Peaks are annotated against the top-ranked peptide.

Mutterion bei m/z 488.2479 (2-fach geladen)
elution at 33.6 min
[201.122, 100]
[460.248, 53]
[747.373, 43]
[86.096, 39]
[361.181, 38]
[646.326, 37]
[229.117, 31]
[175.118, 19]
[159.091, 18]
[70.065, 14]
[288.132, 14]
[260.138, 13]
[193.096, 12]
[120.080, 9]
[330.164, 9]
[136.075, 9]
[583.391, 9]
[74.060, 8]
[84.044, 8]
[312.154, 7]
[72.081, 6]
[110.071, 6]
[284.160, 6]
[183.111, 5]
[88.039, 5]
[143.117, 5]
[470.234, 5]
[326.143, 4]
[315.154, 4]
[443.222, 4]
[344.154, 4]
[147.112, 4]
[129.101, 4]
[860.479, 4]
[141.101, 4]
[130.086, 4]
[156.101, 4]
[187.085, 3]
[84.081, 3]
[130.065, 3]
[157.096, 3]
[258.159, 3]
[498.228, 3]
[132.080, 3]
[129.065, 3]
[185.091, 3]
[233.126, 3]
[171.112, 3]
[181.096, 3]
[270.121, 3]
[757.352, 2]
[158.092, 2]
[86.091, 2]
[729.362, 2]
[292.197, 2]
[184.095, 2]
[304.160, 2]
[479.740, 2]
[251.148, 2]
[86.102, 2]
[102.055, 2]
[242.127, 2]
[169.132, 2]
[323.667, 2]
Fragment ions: 175.118 y1; 304.160 y2; 361.181 y3; 460.248 y4; 646.326 y5; 323.667 y5++; 747.373 y6; 229.117 b2; 330.164 b3; 158.092 y1-NH3; 344.154 y3-NH3; 443.222 y4-NH3; 315.154 y5-NH3++; 729.362 y6-H2O; 312.154 b3-H2O; 498.228 b4-H2O; 88.039 a1; 201.122 a2; 129.101 internal VG-CO; 157.096 internal VG; 260.138 internal TW-CO; 270.121 internal TW-H2O; 288.132 internal TW; 72.081 imm. V; 74.060 imm. T; 84.044 imm. E-H2O; 86.096 imm. L/I; 102.055 imm. E; 159.091 imm. W
Assignment: DLTWVGER
Confidence: 99%
Mods: none
Bonds covered: 6 of 7
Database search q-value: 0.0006
Peptide ends: one end was not made by the enzyme
Stretches of unproven order: D1-L2

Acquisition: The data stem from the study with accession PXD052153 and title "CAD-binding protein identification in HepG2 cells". The biological material was derived from Homo sapiens. Conditions of this sample: strain: HepG2; material: cell lysate; genotype: stable expression of FLAG-tagged CAD; treatment: pull-down with bait FLAG-CAD; extract: anti-FLAG M2 affinity purification, on-bead tryptic digest. The enzyme used for digestion was trypsin. Acquired on Q Exactive with HCD.